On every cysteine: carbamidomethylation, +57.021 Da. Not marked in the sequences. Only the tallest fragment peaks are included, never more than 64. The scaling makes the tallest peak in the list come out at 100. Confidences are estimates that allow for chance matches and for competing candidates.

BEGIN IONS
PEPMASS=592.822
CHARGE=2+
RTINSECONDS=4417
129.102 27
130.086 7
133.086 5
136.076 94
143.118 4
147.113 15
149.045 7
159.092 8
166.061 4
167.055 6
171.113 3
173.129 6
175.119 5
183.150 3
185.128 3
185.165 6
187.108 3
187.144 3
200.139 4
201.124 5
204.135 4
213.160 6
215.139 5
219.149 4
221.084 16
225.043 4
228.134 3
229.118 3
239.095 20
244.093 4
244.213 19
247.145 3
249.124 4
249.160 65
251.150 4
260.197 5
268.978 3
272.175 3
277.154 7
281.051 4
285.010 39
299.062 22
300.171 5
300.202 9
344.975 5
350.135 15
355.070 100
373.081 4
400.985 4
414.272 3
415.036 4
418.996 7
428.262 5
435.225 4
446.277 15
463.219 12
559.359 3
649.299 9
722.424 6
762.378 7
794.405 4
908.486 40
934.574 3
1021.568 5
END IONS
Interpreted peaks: y1 +K = 147.113, y2 +L = 260.197, y3 +W = 446.277, y4 +I = 559.359, y5 +Y = 722.424, y7 +GE = 908.486, y8 +I = 1021.568, b2 +YI = 277.154, b4 +GE = 463.219, y1-18 = 129.102, y1-17 = 130.086, y3-18 = 428.262, a2 = 249.160, a4 = 435.225, internal-GEY = 350.135, Y immonium = 136.076, W immonium = 159.092
Top hit: YIGEYIWLK
Match probability: 99%
Other contenders: n/a
Modified residues: none | Elemental formula: C60H85N11O14 | Explained intensity: 45% | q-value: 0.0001 | Protein: Long-chain-fatty-acid--CoA ligase, putative (EHI_079300, C4M7S1) | Taxon: Entamoeba histolytica | Order not shown by the fragments: G3-E4

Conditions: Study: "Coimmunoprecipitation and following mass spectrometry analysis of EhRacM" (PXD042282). Source species: Entamoeba histolytica HM-1:IMSS. Sample conditions: strain: HM-1:IMSS; material: trophozoites; genotype: HA-EhRacM overexpression; treatment: DSP crosslinking; medium: BIS medium; extract: anti-HA co-immunoprecipitation eluate. The peptides come from proteins digested with trypsin. Which instrument? Orbitrap Fusion Lumos.